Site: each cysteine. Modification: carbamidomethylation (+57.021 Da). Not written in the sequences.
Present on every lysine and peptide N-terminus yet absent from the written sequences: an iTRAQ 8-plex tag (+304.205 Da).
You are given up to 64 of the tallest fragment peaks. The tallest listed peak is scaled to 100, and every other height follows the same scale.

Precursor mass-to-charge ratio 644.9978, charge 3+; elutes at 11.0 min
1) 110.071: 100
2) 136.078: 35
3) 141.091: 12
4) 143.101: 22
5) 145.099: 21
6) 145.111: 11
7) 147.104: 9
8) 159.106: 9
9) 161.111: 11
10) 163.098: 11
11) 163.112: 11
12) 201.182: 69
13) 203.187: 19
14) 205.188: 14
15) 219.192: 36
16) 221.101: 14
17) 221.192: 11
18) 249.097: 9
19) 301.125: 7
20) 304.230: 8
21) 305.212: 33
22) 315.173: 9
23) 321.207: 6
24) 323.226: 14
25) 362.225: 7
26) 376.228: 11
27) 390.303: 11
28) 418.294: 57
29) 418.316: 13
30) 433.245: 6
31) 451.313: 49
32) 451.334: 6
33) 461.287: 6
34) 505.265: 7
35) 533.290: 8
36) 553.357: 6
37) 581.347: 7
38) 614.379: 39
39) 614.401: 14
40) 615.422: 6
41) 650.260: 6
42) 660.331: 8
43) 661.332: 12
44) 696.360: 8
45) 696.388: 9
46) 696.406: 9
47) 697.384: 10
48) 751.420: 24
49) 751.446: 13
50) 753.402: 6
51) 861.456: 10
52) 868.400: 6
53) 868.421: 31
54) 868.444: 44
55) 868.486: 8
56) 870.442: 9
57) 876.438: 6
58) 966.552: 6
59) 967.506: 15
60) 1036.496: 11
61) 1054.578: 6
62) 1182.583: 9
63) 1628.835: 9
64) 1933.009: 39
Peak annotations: [(110.071, "immonium H"), (418.294, "b1"), (451.313, "y1"), (868.444, "b5"), (1933.009, "p"), (614.379, "y2"), (136.078, "immonium Y"), (305.212, "tag ion"), (967.506, "b6"), (751.446, "y3"), (376.228, "y3++"), (390.303, "a1"), (1036.496, "b7-H2O"), (696.388, "b3"), (1182.583, "b8"), (660.331, "b9++"), (533.290, "y6++"), (301.125, "int HY"), (581.347, "b2"), (1054.578, "b7"), (553.357, "a2"), (753.402, "b4"), (966.552, "y5")]
Call: LYDGDVSQHYK
Estimated confidence: near certain, 99%
Modified residues: only the fixed ones
Monoisotopic mass: 1932.0203 Da
Precursor mass error: -25.2 ppm
Bond coverage: 10 of 10
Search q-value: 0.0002
Neutral mass: 1931.972 Da
Order taken from the database: none

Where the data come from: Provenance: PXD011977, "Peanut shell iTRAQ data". The sample comes from Arachis hypogaea. Conditions of this sample: run type: fraction series; material: shell; extract: high-pH reversed-phase peptide fraction; itraq channels: mixed treatment conditions. Digestion: trypsin. Measured on TripleTOF 5600.